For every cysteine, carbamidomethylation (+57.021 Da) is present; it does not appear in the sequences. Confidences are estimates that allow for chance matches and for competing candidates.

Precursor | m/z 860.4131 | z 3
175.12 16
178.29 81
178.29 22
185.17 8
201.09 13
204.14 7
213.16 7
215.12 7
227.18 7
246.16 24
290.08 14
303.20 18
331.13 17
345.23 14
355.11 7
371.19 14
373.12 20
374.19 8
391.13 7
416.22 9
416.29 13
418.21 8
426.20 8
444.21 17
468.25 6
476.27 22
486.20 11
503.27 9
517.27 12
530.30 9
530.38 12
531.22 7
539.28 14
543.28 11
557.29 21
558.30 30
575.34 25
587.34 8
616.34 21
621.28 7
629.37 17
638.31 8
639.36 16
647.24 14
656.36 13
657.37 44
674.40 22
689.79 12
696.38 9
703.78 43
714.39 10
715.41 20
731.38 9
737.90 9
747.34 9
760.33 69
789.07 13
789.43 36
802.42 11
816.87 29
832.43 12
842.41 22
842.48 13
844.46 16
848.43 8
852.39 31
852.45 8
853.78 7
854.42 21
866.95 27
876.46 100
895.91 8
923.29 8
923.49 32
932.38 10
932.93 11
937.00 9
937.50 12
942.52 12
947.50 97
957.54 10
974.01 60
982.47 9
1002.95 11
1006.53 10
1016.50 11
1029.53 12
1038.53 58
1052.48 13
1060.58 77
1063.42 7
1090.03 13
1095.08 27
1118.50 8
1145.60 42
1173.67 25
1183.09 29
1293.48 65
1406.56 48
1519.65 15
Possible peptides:
#1 AEAVCSQDAMDDIILASDVVMVAR (99%)
Modified residues: only the fixed ones
Elemental formula: C106H179N29O39S3
Explained intensity: 33%
From protein: Pyruvate kinase II (pykA, P21599)
Taxon: Escherichia coli
Measured neutral mass: 2578.217 Da
Fragment ions: 175.12 -> y1, 246.16 -> y2, 345.23 -> y3, 476.27 -> y4, 575.34 -> y5, 674.40 -> y6, 789.43 -> y7, 876.46 -> y8, 947.50 -> y9, 1060.58 -> y10, 1173.67 -> y11, 587.34 -> y11(2+), 201.09 -> b2, 371.19 -> b4, 531.22 -> b5, 932.38 -> b9, 1063.42 -> b10, 1293.48 -> b12, 1406.56 -> b13, 1519.65 -> b14, 1016.50 -> y19-NH3(2+), 331.13 -> int. SQD

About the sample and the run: The sample was taken from Escherichia coli. Experimental condition: fraction: peptide SEC fraction 7. The protease used was trypsin. Note that the data were acquired on Orbitrap Fusion Lumos with HCD fragmentation.